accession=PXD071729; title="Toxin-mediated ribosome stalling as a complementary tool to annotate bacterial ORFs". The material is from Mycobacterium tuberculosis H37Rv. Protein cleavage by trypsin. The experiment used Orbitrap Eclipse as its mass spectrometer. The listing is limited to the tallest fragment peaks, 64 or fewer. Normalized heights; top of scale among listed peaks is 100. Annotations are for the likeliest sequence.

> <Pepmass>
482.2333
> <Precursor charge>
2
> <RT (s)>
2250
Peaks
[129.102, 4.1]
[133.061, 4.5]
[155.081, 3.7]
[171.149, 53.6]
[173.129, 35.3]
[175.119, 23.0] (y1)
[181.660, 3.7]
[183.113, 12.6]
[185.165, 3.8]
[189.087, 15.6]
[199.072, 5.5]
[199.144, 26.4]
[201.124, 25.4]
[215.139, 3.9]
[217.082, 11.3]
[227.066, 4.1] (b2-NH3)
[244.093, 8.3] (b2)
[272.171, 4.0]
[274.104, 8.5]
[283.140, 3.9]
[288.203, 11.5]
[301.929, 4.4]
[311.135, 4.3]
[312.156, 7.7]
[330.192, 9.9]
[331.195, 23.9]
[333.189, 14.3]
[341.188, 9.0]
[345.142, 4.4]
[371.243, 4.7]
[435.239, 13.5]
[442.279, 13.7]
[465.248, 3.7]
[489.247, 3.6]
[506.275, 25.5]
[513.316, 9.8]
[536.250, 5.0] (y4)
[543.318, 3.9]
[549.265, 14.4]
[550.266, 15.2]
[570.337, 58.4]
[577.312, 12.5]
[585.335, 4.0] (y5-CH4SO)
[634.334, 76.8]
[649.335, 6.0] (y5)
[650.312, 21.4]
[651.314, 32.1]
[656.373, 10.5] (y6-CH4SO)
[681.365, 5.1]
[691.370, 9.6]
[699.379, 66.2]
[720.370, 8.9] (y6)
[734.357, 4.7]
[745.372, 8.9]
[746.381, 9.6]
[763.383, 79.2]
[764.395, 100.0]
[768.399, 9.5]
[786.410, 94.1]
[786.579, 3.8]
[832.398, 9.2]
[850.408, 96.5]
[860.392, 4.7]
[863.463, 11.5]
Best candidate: DQALDM[Oxidation]VR
Match confidence: 90%
Calculated monoisotopic mass: 962.4491 Da
Backbone bonds with an ion: 4 of 7
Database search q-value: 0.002
Organism: Mycobacterium tuberculosis
Order not shown by the fragments: D1-Q2, D5-V7
Probably mixed in: ISEGAAM[Oxidation]IR, 2+, precursor 482.25. Ions: b2 201.124, y2 288.203, y3 435.239, y4 506.275, y5 577.312, y6 634.334, y8 850.408